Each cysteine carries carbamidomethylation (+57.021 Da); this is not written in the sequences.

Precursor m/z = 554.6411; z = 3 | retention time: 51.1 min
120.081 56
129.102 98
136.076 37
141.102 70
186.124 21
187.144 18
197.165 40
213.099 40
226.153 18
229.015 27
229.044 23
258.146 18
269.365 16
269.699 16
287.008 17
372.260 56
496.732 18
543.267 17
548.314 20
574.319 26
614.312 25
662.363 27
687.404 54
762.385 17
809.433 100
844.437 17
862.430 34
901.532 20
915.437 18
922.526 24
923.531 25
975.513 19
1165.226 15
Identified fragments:
  372.26 y3 +PKK
  574.32 y5 +SD
  687.40 y6 +L
  901.53 y8 +TI
  258.15 b2 +KE
  614.31 b6
  862.43 b8 +FT
  975.51 b9 +I
  129.10 y1-H2O
  120.08 F immonium
Possible sequences:
1) KEVGEAFTILSDPKK (prob. 99%)
Monoisotopic mass: 1660.9036 Da
Error: -1.3 ppm
Explained intensity: 39%
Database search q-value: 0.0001
Protein: DnaJ homolog subfamily C member 7 (DNAJC7, Q99615)
Position in protein: 429-443
Organism: Homo sapiens
Precursor neutral mass: 1660.901 Da
Residues whose order the peaks leave open: K1-E2, V3-A6, S11-D12, P13-K15

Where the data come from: The sample material stems from Homo sapiens. Conditions of this sample: material: frontal cortex; clinical group: Alzheimer's disease. Proteolytic enzyme: Lys-N. Tandem mass spectra were obtained on Orbitrap Eclipse by means of HCD fragmentation.